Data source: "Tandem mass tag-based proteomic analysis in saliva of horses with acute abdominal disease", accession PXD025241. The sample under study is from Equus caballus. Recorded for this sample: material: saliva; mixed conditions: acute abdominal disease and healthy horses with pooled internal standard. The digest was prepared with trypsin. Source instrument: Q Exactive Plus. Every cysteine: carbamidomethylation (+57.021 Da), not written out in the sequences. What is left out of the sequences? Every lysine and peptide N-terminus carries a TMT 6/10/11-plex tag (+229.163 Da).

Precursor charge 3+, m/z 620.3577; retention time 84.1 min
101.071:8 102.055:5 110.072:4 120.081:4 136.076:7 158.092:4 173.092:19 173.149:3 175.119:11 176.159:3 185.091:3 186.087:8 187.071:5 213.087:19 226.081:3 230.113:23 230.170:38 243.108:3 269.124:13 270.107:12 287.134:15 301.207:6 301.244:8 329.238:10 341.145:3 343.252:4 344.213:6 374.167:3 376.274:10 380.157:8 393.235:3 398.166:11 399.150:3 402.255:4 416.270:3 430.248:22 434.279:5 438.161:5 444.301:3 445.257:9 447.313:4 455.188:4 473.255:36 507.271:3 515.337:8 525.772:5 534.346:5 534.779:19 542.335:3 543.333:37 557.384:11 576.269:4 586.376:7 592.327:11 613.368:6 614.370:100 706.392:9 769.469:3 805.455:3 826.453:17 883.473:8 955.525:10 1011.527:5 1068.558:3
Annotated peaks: y(1)+ = 376.274, y(2)+ = 447.313, y(3)+ = 534.346, y(5)+ = 706.392, y(6)+ = 805.455, b(2)+ = 444.301, b(3)+ = 557.384, b(5)+ = 769.469, b(7)+ = 955.525, immonium E = 102.055, tag ion = 230.170
Potential peptides:
#1 TILPDGEVVGDSAK 85%
Chemical formula: C76[13C]8H141N17[15N]2O27
Precursor mass error: +3.2 ppm
Share of listed intensity explained: 15%
Bond coverage: 9 of 13
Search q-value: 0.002
Source protein: Alpha-2-macroglobulin (A2M, F6RI47)
Location: 544-557
Order not shown by the fragments: T1-I2, P4-D5, G6-E7, G10-D11